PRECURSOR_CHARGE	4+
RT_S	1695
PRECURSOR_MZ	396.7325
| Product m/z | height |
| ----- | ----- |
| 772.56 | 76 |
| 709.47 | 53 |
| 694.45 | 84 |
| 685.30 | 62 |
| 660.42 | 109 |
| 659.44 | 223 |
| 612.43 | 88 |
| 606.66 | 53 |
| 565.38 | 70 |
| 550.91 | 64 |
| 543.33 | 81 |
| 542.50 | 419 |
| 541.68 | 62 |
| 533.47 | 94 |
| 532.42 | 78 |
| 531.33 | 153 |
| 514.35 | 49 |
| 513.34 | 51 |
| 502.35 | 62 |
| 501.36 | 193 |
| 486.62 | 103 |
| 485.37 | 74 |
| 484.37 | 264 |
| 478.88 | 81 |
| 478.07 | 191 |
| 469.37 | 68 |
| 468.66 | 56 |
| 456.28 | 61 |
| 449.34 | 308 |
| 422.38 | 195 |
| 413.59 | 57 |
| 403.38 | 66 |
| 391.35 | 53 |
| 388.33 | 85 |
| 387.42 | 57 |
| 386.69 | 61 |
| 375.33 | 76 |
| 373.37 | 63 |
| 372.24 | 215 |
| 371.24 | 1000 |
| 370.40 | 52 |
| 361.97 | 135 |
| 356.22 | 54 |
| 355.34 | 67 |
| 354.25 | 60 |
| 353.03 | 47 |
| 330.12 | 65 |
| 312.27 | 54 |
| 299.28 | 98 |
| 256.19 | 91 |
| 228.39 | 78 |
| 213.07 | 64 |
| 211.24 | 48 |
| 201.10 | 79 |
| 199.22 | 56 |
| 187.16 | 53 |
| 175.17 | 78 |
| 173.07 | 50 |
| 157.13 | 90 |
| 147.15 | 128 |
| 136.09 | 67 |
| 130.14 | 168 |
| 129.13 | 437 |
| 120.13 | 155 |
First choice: RVDIQEALKRPMK - 0.99
Modifications: none | Explained intensity: 42% | Backbone bonds with an ion: 9 of 12 | From protein: SWI/SNF-related matrix-associated actin-dependent regulator of chromatin subfamily D member 3 (SMARCD3, Q6STE5) | Position in protein: 140-152 | Observed mass: 1582.901 Da | Residues whose order the peaks leave open: R1-V2, D3-I4, P11-M12
Fragment ions: 129.13 is a1 or y1-H2O | 147.15 is y1 | 256.19 is b2 | 354.25 is b3-NH3 | 371.24 is b3 or b6^2+ | 375.33 is y3 | 422.38 is y7^2+ | 484.37 is b4 | 485.37 is b4 isotope | 486.62 is y8^2+ | 513.34 is y4-H2O | 531.33 is y4 | 550.91 is y9^2+ | 612.43 is b5 | 659.44 is y5 | 660.42 is y5 isotope | 772.56 is y6

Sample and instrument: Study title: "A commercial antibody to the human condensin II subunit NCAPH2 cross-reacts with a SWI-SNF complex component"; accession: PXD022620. Origin (species): Homo sapiens. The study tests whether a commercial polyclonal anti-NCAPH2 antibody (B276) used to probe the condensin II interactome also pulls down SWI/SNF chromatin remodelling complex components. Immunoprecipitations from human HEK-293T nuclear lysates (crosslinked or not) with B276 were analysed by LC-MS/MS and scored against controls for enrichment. Sample conditions: extract: on-bead tryptic digest of immunoprecipitate; method: Orbitrap Fusion. Cleaved with trypsin. Fragmented using HCD. Fragment masses are of low resolution, good to about 0.5 m/z.